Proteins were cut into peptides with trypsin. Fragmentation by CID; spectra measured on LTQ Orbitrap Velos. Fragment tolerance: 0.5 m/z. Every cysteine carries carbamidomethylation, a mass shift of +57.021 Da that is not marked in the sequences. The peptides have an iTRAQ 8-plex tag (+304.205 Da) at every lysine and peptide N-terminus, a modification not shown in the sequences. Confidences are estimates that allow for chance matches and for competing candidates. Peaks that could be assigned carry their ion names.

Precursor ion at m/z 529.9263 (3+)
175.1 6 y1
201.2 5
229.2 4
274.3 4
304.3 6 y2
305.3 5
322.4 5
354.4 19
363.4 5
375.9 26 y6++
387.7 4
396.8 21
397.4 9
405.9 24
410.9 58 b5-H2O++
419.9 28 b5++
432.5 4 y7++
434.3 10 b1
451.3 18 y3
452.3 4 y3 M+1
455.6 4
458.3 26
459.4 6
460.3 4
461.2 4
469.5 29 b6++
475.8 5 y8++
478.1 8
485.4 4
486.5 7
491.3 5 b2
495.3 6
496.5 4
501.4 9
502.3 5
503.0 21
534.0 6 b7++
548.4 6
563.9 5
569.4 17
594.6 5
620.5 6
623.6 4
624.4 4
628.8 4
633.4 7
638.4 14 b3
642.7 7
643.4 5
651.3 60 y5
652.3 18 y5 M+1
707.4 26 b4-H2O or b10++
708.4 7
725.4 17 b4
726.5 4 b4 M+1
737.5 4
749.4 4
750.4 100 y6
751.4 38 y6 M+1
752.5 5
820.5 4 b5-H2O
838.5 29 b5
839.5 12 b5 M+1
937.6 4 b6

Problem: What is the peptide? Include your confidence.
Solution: EGM(+15.99)SIVEAM(+15.99)ER (0.99)